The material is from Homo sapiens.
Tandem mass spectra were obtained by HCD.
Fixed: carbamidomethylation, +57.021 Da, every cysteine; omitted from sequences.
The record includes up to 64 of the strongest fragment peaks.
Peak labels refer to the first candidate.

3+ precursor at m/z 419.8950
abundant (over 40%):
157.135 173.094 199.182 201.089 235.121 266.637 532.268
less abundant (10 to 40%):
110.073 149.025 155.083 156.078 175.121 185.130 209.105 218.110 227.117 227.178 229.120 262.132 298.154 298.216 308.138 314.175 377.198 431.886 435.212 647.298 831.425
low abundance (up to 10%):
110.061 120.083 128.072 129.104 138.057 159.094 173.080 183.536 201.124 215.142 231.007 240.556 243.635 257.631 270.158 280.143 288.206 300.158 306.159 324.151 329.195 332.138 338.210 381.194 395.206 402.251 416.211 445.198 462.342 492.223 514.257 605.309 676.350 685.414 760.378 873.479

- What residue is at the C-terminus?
  H (histidine).

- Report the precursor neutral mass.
  1256.663 Da = 3 × (m/z − 1.00728).

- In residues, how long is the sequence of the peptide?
  Number of residues: 12.

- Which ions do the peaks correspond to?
  532.268 is y(5); 201.089 is b(2); 173.094 is a(2); 266.637 is y(5) 2+; 199.182 is int(LI-CO); 157.135 is int(IA-CO); 235.121 is int(PH); 156.078 is y(1); 298.154 is y(3); 110.073 is immonium H; 185.130 is int(IA); 227.178 is int(LI); 435.212 is y(4); 377.198 is int(PHAA); 314.175 is b(3); 209.105 is y(2)-H2O; 647.298 is y(6); 227.117 is y(2); 218.110 is y(4) 2+; 298.216 is int(LIA); 229.120 is int(ID); 831.425 is y(8); 416.211 is y(8) 2+; 280.143 is y(3)-H2O; 760.378 is y(7); 306.159 is int(PHA); 300.158 is int(AID); 201.124 is int(ID-CO); 324.151 is y(6) 2+

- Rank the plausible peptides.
  AELIAIDPHAAH
Reliability: 0.99

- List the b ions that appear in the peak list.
  b2 and b3.

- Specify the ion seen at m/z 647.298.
  The annotation at m/z 647.298 is y(6), which stands for the last 6 residues (DPHAAH), charge 1+.

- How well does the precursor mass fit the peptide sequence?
  The error is +9.4 ppm relative to the theoretical m/z of 419.8911.

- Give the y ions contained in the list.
  y1, y2, y3, y4, y5, y6, y7 and y8.